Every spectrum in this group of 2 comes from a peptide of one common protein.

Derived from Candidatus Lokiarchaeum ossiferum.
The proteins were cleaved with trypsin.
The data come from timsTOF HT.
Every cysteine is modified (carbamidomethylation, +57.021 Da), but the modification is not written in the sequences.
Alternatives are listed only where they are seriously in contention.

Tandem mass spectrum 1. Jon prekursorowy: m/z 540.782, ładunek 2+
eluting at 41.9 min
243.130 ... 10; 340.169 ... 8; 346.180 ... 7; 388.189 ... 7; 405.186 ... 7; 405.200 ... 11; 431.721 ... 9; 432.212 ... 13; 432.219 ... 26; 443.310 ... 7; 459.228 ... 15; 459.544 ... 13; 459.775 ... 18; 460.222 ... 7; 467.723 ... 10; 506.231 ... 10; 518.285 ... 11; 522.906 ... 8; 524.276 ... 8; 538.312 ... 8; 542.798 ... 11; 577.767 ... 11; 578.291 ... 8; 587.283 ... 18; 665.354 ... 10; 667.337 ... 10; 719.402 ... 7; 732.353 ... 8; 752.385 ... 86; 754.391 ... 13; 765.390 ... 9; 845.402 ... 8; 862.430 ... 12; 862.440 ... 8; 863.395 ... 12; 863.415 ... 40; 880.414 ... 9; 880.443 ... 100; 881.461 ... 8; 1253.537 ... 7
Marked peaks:
- y(3), 405.20
- y(4), 518.29
- y(5), 665.35
- y(6), 752.39
- y(7), 880.44
- y(7)-H2O, 862.43
- y(7)-NH3, 863.42
- y(7)-H2O++, 431.72
- y(7)-NH3++, 432.21
Likeliest peptide: SIQSFLEEK (prob. 0.99)

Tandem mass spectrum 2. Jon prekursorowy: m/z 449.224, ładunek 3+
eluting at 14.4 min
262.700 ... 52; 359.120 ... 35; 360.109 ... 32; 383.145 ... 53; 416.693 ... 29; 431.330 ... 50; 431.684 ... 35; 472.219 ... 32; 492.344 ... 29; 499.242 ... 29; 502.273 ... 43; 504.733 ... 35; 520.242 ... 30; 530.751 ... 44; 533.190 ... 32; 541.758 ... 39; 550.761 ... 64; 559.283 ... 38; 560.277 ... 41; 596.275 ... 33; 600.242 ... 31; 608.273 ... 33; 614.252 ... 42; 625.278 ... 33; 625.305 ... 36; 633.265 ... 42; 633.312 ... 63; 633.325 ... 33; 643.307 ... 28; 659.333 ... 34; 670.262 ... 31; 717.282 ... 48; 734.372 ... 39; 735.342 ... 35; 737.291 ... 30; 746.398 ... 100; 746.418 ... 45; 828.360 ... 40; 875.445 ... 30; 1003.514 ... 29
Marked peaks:
- y(5), 633.33
- y(6), 746.40
- y(7), 875.45
- y(8), 1003.51
- y(10)++, 559.28
- b(8), 828.36
- y(10)-NH3++, 550.76
- DQD internal, 359.12
Likeliest peptide: VEGGQEIDQDKK (prob. 0.99)

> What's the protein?
VWA domain-containing protein (NEF87_000413, A0ABY6HKT9).

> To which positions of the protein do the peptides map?
SIQSFLEEK (28-36), VEGGQEIDQDKK (197-208).

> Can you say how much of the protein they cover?
5% (21 of 452 residues).